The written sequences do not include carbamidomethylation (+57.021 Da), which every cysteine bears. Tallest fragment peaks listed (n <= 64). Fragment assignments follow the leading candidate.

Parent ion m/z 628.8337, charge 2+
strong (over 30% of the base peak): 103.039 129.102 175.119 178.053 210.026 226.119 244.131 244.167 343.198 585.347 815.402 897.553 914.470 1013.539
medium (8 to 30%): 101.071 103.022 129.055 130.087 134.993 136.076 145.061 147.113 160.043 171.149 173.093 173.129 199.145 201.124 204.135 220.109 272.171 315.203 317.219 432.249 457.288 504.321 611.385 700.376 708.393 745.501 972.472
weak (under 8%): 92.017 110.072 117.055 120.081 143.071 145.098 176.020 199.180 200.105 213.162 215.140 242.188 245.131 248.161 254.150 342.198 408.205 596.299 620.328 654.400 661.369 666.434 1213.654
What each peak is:
| m/z | ion |
|---|---|
| 914.470 | y8 |
| 226.119 | b2-H2O |
| 815.402 | y7 |
| 1013.539 | y9 |
| 244.131 | b2 |
| 343.198 | b3 |
| 175.119 | y1 |
| 585.347 | y5 |
| 700.376 | y6 |
| 272.171 | y2 |
| 145.061 | b1 |
| 171.149 | internal VV-CO |
| 101.071 | imm(Q) |
| 199.145 | internal VV |
| 457.288 | y4 |
| 315.203 | a3 |
| 408.205 | y7++ |
Proposed sequence: (carb)-TVVVDDQGKPR
Confidence: strong, 90%
Monoisotopic mass: 1255.6521 Da | Precursor error: +0.6 ppm | Backbone bonds with an ion: 9 of 10 | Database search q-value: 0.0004 | Protein match: Pre-rRNA-processing protein PNO1 (PNO1, Q99216) | Residues: 70-80 | Neutral mass: 1255.653 Da

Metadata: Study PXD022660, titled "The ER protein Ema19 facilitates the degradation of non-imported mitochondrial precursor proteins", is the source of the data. Species in the dataset: Chlamydomonas reinhardtii and Saccharomyces cerevisiae. Yeast grown in full glucose medium, glass-bead lysis, GFP-Trap pull-down, on-bead trypsin digest, C18 stage tips; 30 cm C18 column, 90 min gradient, Q Exactive HF, data-dependent top15 HCD. The proteins were cleaved with trypsin. Instrument: Q Exactive HF. Multiply charged fragments may be listed at their singly charged m/z, since the data were charge-deconvoluted.